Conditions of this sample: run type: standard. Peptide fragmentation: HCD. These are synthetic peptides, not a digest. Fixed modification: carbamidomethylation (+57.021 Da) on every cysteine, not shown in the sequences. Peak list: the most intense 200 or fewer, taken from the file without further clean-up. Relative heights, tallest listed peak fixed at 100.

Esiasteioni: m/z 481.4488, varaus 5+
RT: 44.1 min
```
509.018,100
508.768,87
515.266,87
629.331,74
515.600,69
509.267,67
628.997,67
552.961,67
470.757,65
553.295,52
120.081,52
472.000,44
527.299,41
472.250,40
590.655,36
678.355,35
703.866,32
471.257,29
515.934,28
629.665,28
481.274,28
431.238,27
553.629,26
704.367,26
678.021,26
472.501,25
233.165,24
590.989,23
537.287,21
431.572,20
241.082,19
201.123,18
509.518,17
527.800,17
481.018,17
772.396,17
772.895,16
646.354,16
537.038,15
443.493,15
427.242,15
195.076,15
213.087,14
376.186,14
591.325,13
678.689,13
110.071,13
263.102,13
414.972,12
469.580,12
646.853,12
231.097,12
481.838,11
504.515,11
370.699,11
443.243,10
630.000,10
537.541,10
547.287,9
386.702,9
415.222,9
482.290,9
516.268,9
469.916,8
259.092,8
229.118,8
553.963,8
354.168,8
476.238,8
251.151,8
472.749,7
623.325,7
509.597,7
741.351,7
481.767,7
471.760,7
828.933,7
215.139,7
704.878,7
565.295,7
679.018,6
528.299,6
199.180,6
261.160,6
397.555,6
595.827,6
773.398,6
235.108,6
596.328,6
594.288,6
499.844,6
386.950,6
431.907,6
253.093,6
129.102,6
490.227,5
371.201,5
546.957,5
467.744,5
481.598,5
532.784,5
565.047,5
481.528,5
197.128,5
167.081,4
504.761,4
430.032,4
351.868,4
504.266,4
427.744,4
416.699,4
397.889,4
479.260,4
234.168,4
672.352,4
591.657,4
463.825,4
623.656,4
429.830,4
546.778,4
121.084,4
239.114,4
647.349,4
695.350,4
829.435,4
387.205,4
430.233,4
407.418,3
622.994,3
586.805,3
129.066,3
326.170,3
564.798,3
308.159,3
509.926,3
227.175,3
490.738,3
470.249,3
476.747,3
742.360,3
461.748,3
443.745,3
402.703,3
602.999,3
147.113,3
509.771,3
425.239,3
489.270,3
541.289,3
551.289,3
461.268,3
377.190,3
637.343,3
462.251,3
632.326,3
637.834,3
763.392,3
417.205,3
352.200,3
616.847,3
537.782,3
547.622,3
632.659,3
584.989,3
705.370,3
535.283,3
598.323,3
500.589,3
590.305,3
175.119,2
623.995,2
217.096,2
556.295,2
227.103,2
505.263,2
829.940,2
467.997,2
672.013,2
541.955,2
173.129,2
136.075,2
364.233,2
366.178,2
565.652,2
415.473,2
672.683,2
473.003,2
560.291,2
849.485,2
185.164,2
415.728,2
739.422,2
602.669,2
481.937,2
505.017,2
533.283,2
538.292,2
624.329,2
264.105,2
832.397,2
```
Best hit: EELFDILHDTHLSIGHGGRTR, 99%
Modifications: none
Monoisotopic mass: 2402.2091 Da
Intensity explained: 61%
Cleavages seen: 14 of 20
Measured neutral mass: 2402.208 Da
Assigned peaks:
m/z 515.266: y14³⁺
m/z 629.331: y17³⁺ M+1
m/z 515.600: y14³⁺ M+1
m/z 628.997: y17³⁺
m/z 552.961: y15³⁺
m/z 470.757: y9²⁺
m/z 553.295: y15³⁺ M+1
m/z 120.081: Imm-F
m/z 527.299: y10²⁺
m/z 590.655: y16³⁺
m/z 678.355: y18³⁺ M+1
m/z 703.866: y13²⁺
m/z 471.257: y9²⁺ M+1
m/z 515.934: y14³⁺ M+2
m/z 629.665: y17³⁺ M+2
m/z 431.238: y12³⁺
m/z 553.629: y15³⁺ M+2
m/z 704.367: y13²⁺ M+1
m/z 678.021: y18³⁺
m/z 233.165: int. LF-CO
m/z 590.989: y16³⁺ M+1
m/z 431.572: y12³⁺ M+1
m/z 241.082: b2-H2O
m/z 201.123: int. LS
m/z 527.800: y10²⁺ M+1
m/z 772.396: y14²⁺
m/z 772.895: y14²⁺ M+1
m/z 646.354: y12²⁺
m/z 427.242: y8²⁺
m/z 376.186: int. LFD
m/z 591.325: y16³⁺ M+2
m/z 678.689: y18³⁺ M+2
m/z 110.071: Imm-H
m/z 263.102: int. FD
m/z 469.580: y13³⁺
m/z 646.853: y12²⁺ M+1
m/z 231.097: a2
m/z 370.699: y7²⁺
m/z 630.000: y17³⁺ M+3
m/z 516.268: y14³⁺ M+3
m/z 469.916: y13³⁺ M+1
m/z 259.092: b2
m/z 229.118: int. DI
m/z 553.963: y15³⁺ M+3
m/z 354.168: b3-H2O
m/z 251.151: int. LH
m/z 471.760: y9²⁺ M+2
m/z 828.933: y15²⁺
m/z 679.018: y18³⁺ M+3
m/z 528.299: y10²⁺ M+2
m/z 199.180: int. IL-CO
m/z 261.160: int. LF
m/z 397.555: y11³⁺
m/z 595.827: y11²⁺
m/z 773.398: y14²⁺ M+2
m/z 235.108: int. FD-CO
m/z 596.328: y11²⁺ M+1
m/z 431.907: y12³⁺ M+2
m/z 253.093: int. HD
m/z 371.201: y7²⁺ M+1
m/z 430.032: y19⁵⁺ M+1
m/z 351.868: y10³⁺
m/z 427.744: y8²⁺ M+1
m/z 397.889: y11³⁺ M+1
m/z 479.260: int. DILH
m/z 234.168: int. LF-CO M+1
m/z 591.657: y16³⁺ M+3
m/z 429.830: y19⁵⁺
m/z 121.084: Imm-F M+1
m/z 239.114: int. TH
m/z 647.349: y12²⁺ M+2
m/z 695.350: y13-NH3²⁺
m/z 829.435: y15²⁺ M+1
m/z 430.233: y19⁵⁺ M+2
m/z 227.175: int. IL
m/z 470.249: y13³⁺ M+2
m/z 461.748: y9-H2O²⁺
m/z 489.270: int. LFDI
m/z 377.190: int. LFD M+1
m/z 637.343: y12-H2O²⁺
m/z 462.251: y9-H2O²⁺ M+1
m/z 637.834: y12-NH3²⁺
m/z 763.392: y14-H2O²⁺
m/z 352.200: int. THL
m/z 175.119: y1
m/z 829.940: y15²⁺ M+2
m/z 173.129: int. LS-CO
m/z 364.233: int. ILH
m/z 366.178: int. LHD
m/z 264.105: int. FD M+1